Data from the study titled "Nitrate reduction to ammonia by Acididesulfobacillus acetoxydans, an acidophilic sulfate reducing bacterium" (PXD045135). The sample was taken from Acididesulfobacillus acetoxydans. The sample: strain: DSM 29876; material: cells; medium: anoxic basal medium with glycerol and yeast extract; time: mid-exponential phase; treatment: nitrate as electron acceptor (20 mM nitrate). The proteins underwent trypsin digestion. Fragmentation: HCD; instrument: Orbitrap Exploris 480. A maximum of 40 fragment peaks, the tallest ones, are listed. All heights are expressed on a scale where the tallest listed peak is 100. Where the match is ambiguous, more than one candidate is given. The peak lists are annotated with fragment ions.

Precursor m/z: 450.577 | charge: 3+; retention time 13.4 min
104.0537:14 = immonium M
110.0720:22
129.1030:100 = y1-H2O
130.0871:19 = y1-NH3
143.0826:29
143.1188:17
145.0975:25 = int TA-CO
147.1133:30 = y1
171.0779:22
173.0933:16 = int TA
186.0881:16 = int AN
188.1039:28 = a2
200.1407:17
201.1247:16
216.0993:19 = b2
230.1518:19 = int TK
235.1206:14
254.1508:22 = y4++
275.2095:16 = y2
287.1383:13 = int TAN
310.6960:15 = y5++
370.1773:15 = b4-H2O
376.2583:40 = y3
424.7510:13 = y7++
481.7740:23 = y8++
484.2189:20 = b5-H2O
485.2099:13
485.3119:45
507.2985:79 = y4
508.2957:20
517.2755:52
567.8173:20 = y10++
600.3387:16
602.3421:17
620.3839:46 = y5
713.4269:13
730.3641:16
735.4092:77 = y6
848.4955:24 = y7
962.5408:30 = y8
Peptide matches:
  NTTANIDIMTKK | very strong
Mods: none
Matched intensity: 69%
Backbone bonds with an ion: 9 of 11
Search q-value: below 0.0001
From protein: Conserved protein (DEACI_2399, A0A8S0WYY6)
Protein's organism: Acididesulfobacillus acetoxydans
Measured neutral mass: 1348.709 Da